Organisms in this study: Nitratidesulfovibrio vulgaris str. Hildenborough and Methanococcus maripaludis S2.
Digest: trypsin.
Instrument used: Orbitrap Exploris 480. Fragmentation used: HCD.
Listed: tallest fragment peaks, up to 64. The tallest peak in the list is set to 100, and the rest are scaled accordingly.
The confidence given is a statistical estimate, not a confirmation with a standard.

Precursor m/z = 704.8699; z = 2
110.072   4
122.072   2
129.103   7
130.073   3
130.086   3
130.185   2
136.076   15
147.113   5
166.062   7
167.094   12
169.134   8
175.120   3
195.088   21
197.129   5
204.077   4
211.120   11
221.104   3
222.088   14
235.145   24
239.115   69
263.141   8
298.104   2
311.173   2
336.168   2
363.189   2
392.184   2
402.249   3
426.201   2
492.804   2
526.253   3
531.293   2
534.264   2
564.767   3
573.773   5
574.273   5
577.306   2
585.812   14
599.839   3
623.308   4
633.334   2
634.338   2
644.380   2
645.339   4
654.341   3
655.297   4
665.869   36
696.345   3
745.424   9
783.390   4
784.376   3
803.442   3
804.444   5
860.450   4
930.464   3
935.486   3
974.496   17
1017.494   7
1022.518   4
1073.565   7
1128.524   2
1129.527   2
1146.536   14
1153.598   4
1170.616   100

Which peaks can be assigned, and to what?
175.120 [y1 +R], 402.249 [y3 +NL], 531.293 [y4 +E], 644.380 [y5 +I], 745.424 [y6 +T], 860.450 [y7 +D], 974.496 [y8 +N], 1073.565 [y9 +V], 1170.616 [y10 +P], 585.812 [y10++], 654.341 [y11++ +H], 239.115 [b2 +TH], 336.168 [b3 +P], 1153.598 [y10-NH3], 645.339 [y11-H2O++], 221.104 [b2-H2O], 211.120 [a2], 169.134 [int(PV-CO)], 197.129 [int(PV)], 311.173 [int(PVN)], 426.201 [int(PVND)], 110.072 [imm(H)]

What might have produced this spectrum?
THPVNDTIENLR
Estimated confidence: firm

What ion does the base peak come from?
The signal at m/z 1170.616 is annotated y10: the last 10 residues (PVNDTIENLR), charge 1+.